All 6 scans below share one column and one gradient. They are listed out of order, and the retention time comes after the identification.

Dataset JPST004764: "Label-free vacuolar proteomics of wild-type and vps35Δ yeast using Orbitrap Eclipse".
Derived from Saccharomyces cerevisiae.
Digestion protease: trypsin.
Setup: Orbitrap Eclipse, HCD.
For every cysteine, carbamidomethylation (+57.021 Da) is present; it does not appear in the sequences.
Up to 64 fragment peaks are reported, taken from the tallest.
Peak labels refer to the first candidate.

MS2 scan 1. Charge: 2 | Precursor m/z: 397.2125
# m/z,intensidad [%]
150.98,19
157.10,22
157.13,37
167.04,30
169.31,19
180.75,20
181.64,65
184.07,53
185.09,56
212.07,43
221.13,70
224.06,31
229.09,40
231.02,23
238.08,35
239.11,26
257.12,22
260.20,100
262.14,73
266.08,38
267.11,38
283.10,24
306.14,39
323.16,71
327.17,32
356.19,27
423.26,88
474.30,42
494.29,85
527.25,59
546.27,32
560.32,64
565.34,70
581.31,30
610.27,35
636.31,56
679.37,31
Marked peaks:
ion	m/z
y2	260.20
y3	423.26
y4	494.29
y5	565.34
b2-NH3	212.07
b2	229.09
AAY internal	306.14
y6	679.37
b3-NH3	283.10
NAA internal	257.12
Likeliest peptide: NNAAYLK 99%
RT: 8.5 min

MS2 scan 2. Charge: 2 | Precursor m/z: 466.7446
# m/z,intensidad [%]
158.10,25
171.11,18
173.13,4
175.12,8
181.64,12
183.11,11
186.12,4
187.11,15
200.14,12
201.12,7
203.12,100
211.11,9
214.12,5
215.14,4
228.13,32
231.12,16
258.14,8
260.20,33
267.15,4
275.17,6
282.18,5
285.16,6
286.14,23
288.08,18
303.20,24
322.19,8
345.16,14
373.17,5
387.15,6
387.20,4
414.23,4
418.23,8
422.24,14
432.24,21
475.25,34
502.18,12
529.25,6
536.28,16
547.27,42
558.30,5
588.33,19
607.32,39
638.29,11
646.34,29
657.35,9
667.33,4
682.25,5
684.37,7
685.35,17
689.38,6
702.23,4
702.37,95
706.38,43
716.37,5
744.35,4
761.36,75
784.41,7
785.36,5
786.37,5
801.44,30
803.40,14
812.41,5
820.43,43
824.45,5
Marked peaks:
ion	m/z
a2	203.12
y7	702.37
y5	475.25
y8	801.44
y3	303.20
LGD internal	286.14
y6	588.33
y7-NH3	685.35
b2	231.12
b3	345.16
y4	418.23
y7-H2O	684.37
y8-NH3	784.41
NLG internal	285.16
Likeliest peptide: MVNLGDGVK 99%
RT: 22.4 min

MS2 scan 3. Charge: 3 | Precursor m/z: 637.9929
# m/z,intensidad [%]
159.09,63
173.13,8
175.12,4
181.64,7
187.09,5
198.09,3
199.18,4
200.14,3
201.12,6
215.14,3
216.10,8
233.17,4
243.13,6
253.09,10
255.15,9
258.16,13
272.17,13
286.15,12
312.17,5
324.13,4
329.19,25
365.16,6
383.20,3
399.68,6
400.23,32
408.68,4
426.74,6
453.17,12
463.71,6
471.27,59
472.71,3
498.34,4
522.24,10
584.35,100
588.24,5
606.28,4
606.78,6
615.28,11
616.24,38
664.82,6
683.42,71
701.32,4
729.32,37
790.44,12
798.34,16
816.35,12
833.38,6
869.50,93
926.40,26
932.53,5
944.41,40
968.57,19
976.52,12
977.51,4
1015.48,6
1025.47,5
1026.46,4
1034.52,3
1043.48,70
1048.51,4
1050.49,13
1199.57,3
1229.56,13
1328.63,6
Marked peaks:
ion	m/z
y6	584.35
y8	869.50
y7	683.42
b9	1043.48
imm. W	159.09
y5	471.27
b8	944.41
b5	616.24
b6	729.32
y4	400.23
b8-H2O	926.40
y3	329.19
y9	968.57
b7-H2O	798.34
b10	1229.56
VW-CO internal	258.16
y2	272.17
b4	453.17
VW internal	286.15
b7	816.35
b10^2+	615.28
b9^2+	522.24
b2	253.09
y2-NH3	255.15
LS-CO internal	173.13
SQ internal	216.10
LS internal	201.12
b7-H2O^2+	399.68
b11	1328.63
b8-H2O^2+	463.71
a9	1015.48
b6^2+	365.16
b11^2+	664.82
y8-NH3^2+	426.74
y3-NH3	312.17
a5	588.24
b9-H2O	1025.47
b7^2+	408.68
b3	324.13
b9-NH3	1026.46
y1	175.12
a6	701.32
b10-H2O^2+	606.28
y4-NH3	383.20
SQ-H2O internal	198.09
b8^2+	472.71
Likeliest peptide: DHAEYLSQVWVLAAGPR 99%
RT: 58.7 min

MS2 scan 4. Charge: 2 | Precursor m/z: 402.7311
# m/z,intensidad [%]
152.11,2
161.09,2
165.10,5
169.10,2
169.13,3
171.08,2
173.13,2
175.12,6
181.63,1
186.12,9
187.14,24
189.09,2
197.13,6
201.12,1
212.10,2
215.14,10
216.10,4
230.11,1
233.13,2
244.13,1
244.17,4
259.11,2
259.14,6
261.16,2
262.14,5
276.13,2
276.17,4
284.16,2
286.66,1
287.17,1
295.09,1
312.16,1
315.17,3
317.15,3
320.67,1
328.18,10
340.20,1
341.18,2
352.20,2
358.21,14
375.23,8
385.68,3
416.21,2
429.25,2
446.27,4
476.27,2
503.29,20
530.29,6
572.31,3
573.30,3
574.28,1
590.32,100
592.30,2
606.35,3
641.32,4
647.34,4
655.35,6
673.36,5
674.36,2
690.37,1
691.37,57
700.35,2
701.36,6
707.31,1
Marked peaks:
ion	m/z
y6	590.32
y7	691.37
a2	187.14
y5	503.29
y3-NH3	358.21
b2	215.14
y3	375.23
y1	175.12
y2-NH3	259.14
b2-H2O	197.13
y7-H2O	673.36
y4	446.27
SGA internal	216.10
y2	276.17
y6-H2O	572.31
y6-NH3	573.30
TSGA internal	317.15
b3-H2O	284.16
y4-NH3	429.25
TS-H2O internal	171.08
b4-H2O	341.18
TS-CO internal	161.09
TS internal	189.09
VT-CO internal	173.13
y6-H2O^2+	286.66
VT internal	201.12
Likeliest peptide: ITSGAVTR 99%
RT: 7.4 min

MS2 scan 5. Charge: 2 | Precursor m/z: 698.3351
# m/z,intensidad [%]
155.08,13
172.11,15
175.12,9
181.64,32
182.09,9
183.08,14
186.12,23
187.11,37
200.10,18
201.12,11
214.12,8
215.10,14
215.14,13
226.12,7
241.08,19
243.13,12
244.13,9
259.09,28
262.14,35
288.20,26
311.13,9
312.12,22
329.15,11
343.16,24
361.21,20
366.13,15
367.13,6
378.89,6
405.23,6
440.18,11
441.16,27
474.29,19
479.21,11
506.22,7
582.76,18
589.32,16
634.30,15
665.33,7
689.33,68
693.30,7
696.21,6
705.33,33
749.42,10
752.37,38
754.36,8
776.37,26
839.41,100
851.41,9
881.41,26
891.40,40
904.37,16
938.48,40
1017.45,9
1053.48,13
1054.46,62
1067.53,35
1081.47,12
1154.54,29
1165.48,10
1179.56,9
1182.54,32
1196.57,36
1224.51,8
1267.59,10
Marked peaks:
ion	m/z
y7	839.41
precursor-H2O^2+	689.33
y8	938.48
VS internal	187.11
y10	1196.57
y9	1067.53
y2	262.14
EE internal	259.09
b4-NH3	441.16
b3-NH3	312.12
y3	361.21
y4	474.29
EE-H2O internal	241.08
b2	200.10
b8-H2O	904.37
y5	589.32
SYD internal	366.13
y11^2+	634.30
a2	172.11
b2-NH3	183.08
EVSY internal	479.21
b3	329.15
b4-H2O	440.18
y11	1267.59
b3-H2O	311.13
b2-H2O	182.09
y10-NH3	1179.56
b9-H2O	1017.45
y2-H2O	244.13
Likeliest peptide: QAEEVSYDLVDK 99%
Likely also present: DVQYDAACADLR, charge 2, m/z 698.81; its peaks: y1 175.12, b2 215.10, y2 288.20, b3 343.16, y6 705.33, y7 776.37, y8 891.40, y9 1054.46
RT: 30.8 min

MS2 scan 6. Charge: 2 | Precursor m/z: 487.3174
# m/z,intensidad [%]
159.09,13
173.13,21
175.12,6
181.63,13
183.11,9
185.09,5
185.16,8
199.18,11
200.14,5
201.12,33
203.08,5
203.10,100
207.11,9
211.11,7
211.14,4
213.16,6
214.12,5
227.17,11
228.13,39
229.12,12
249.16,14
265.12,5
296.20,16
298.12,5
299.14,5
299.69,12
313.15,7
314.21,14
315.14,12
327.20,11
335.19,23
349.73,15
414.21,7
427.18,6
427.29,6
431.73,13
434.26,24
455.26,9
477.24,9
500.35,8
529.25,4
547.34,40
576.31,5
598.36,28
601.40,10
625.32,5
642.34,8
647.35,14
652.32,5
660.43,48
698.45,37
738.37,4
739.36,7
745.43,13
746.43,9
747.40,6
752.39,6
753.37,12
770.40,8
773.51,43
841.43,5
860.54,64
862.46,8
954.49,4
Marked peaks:
ion	m/z
y8	860.54
y6	660.43
y7	773.51
y5	547.34
b2	201.12
y4	434.26
y3	335.19
a2	173.13
b3-H2O	296.20
b3	314.21
b2-H2O	183.11
b4	427.29
Likeliest peptide: ISIIIVSTK 99%
RT: 40.2 min